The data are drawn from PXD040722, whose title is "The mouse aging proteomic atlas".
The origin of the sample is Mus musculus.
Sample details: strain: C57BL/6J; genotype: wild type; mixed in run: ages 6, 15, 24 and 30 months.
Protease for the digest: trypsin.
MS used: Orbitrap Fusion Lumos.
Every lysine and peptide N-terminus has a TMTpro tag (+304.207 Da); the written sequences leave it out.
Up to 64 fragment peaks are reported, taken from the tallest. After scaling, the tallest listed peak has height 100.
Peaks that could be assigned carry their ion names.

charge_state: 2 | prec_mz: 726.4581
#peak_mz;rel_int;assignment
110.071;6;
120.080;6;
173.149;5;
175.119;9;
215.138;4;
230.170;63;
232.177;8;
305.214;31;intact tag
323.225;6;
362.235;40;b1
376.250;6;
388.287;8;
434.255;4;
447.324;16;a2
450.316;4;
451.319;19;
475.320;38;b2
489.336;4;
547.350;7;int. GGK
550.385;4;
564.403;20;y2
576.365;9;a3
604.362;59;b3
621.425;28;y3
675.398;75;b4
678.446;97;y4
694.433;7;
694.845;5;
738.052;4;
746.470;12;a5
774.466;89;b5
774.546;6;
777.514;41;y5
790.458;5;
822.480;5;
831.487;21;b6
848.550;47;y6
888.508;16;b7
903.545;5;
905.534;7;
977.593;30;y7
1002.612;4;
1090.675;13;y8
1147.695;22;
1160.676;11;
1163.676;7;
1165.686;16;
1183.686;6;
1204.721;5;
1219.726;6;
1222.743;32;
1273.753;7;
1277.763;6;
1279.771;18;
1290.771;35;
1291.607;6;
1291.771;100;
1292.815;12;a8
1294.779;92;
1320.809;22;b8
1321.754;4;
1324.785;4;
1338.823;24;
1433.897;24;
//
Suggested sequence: GIEAVGGKL
Reliability: 99%
Molecular formula: C53[13C]14H116N12[15N]4O18 | Monoisotopic mass: 1450.9005 Da | Backbone bonds with an ion: 8 of 8 | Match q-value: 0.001 | Observed mass: 1450.902 Da | Cleavage: one end was not made by the enzyme | Residues whose order the peaks leave open: none